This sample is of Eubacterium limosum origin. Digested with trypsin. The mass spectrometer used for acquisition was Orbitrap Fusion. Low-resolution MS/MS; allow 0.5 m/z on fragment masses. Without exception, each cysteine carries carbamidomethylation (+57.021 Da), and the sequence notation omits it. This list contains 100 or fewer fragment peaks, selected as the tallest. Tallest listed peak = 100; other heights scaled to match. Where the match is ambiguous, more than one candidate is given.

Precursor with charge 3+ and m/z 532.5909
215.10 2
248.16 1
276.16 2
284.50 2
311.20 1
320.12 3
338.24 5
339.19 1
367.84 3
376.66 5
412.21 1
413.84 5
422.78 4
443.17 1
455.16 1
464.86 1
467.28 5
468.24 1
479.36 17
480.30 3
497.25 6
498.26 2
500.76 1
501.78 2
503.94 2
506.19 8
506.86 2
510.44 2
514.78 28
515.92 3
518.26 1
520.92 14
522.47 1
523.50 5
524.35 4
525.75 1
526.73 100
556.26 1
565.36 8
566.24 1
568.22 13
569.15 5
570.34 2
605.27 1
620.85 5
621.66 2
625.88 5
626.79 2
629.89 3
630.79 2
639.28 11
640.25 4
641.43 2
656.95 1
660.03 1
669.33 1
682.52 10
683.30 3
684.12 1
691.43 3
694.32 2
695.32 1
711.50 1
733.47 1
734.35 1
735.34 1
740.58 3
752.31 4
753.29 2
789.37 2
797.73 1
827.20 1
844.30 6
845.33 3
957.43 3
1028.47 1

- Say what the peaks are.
  y2 +YR: 338.24
y3 +E: 467.28
y4 +T: 568.22
y5 +A: 639.28
y6 +L: 752.31
y6^2: 376.66
y12^2: 691.43
b8: 844.30
b8^2: 422.78
b9 +L: 957.43
b9^2: 479.36
b10^2 +A: 514.78
b11^2 +T: 565.36
b12^2 +E: 629.89
y11-18^2: 625.88
y12-18^2: 682.52
b8-18^2: 413.84
b12-18^2: 620.85
b10-18^2 or b10-17^2: 506.19
prec-18^3: 526.73
y3+i: 468.24
y4+i: 569.15
y5+i: 640.25
y6+i: 753.29
b8+i: 845.33

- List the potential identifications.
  {"VDIDENSALATEYR": "high"}

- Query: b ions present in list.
  b8, b9, b10, b11 and b12.

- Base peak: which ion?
  m/z 526.73 is due to prec-18^3, that is, the whole peptide after loss of water.

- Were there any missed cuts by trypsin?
  No.

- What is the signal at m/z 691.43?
  m/z 691.43 is identified as y12^2, representing the last 12 residues (IDENSALATEYR), charge 2+.